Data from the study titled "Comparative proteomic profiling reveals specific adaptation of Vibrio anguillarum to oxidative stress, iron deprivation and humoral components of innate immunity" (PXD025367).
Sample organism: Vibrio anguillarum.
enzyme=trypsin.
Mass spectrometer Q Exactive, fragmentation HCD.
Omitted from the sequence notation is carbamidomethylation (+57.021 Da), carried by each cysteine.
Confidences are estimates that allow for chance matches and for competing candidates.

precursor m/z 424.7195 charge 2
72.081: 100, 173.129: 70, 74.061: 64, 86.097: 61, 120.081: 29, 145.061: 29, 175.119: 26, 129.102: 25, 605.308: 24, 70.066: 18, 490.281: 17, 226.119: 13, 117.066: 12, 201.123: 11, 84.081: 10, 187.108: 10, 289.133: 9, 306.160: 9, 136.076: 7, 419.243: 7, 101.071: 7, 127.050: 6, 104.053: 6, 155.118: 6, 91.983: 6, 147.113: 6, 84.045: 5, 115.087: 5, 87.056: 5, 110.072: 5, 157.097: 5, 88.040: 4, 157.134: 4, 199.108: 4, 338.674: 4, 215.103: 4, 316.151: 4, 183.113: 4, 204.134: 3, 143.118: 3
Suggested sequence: [Carbamyl]-TVDALMR
Confidence in the match: 0.90
Next best: none
Precursor mass error: +2.7 ppm | Intensity explained: 61% | Backbone bonds with an ion: 6 of 6 | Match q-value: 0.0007 | Taxon: Vibrio anguillarum
Annotated peaks:
* 72.08 = Imm-V
* 74.06 = Imm-T
* 86.10 = Imm-L/I
* 88.04 = Imm-D
* 104.05 = Imm-M
* 117.07 = a1
* 145.06 = b1
* 175.12 = y1
* 187.11 = internal-VD-CO
* 215.10 = internal-VD
* 226.12 = b2-H2O
* 289.13 = y2-NH3
* 306.16 = y2
* 419.24 = y3
* 490.28 = y4
* 605.31 = y5